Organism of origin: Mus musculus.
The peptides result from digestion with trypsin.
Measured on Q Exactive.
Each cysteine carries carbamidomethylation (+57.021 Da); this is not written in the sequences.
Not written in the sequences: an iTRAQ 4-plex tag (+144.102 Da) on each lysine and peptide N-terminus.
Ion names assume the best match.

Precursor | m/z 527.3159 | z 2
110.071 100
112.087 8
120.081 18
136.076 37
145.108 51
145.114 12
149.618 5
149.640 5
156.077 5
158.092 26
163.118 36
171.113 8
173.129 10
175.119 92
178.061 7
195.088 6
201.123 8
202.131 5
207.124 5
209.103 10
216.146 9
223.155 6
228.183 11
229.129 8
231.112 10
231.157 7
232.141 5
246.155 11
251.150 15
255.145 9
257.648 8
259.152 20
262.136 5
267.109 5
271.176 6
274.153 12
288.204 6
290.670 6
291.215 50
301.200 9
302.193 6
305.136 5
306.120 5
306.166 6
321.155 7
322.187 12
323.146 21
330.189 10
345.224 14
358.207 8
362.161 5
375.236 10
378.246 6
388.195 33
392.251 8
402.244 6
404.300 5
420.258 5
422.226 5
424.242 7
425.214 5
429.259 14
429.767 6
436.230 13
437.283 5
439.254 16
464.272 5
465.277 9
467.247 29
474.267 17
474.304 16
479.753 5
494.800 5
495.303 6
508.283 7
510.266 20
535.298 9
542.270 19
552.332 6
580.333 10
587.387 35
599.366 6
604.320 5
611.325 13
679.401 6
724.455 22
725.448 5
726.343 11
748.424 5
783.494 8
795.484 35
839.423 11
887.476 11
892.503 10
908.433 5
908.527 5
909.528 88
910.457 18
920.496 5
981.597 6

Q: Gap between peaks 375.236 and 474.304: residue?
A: The peaks are 99.068 apart, matching valine (V) with residue mass 99.068.

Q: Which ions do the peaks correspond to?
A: 175.119 y1+, 288.204 y2+, 375.236 y3+, 474.304 y4+, 587.387 y5+, 795.484 y7+, 259.152 b1+, 330.189 b2+, 467.247 b3+, 580.333 b4+, 290.670 b4++, 679.401 b5+, 158.092 y1-NH3+, 271.176 y2-NH3+, 358.207 y3-NH3+, 748.424 b6-H2O+, 231.157 a1+, 302.193 a2+, 439.254 a3+, 322.187 internal AHL, 110.071 immonium H, 112.087 immonium R-NH3, 145.108 intact tag

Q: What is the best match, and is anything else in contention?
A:
- NAHLVSLR (0.99)

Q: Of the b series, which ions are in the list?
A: b1, b2, b3, b4 and b5.

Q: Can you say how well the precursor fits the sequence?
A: Calc. m/z 527.3179, error -3.8 ppm.

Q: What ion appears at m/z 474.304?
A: The peak at m/z 474.304 is assigned to y4+, which represents the last 4 residues (VSLR), charge 1+.